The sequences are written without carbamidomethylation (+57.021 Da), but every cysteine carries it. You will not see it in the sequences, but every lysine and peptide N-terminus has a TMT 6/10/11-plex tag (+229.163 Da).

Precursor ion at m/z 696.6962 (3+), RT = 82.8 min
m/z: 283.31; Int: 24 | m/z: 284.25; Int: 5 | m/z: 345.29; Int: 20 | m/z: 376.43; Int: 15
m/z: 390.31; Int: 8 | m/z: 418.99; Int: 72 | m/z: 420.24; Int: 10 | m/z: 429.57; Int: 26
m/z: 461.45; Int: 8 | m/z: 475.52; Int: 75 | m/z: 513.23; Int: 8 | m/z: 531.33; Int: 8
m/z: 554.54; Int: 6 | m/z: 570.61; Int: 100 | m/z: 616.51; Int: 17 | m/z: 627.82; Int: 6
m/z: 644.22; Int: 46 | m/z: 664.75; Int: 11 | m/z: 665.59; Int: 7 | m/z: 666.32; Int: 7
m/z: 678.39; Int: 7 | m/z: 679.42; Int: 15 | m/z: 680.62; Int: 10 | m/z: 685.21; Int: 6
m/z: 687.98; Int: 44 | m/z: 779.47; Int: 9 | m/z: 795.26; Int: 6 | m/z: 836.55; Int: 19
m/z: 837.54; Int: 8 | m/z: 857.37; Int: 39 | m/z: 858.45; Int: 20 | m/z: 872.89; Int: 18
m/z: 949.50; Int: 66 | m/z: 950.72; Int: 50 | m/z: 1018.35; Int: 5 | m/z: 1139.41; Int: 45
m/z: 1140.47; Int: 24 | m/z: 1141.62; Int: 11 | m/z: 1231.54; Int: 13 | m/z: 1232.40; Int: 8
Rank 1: GPP[+15.9949]GPQGLPGQPGTAGEP[+15.9949]GR
Match confidence: outside chance, 35%
Alternatives: something else - favoured, 65%
Measured neutral mass: 2087.067 Da
Annotation: y3 at 345.29; b6(2+) at 390.31; b7(2+) at 418.99; y9(2+) at 429.57; b8(2+) at 475.52; y5 at 531.33; y12(2+) at 570.61; b11(2+) at 616.51; b12(2+) at 664.75; y7-H2O at 685.21; b6 or b15(2+) at 779.47; b7 at 836.55; b7 iso1 at 837.54; y9 at 857.37; y9 iso1 at 858.45; b17(2+) at 872.89; b8 at 949.50; y12 at 1139.41; y12 iso1 at 1140.47; b11 at 1231.54; b11 iso1 at 1232.40

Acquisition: In terms of species, the sample is from Mus musculus. The study looks for cell-surface interaction partners of the glycan binding protein galectin-1 in mouse myoblasts, since these interactions influence myogenic differentiation. A proximity labeling (APEX) galectin-1 construct biotinylated nearby proteins, which were enriched on streptavidin and quantified by TMT-multiplexed LC-MS/MS. Recorded for this sample: strain: C2C12; material: myoblast cells; treatment: APEX-galectin-1 proximity labeling; extract: streptavidin enrichment of biotinylated proteins. The protease here was trypsin. Instrument = Orbitrap Fusion; fragmentation = CID. Low-resolution MS/MS; allow 0.5 m/z on fragment masses.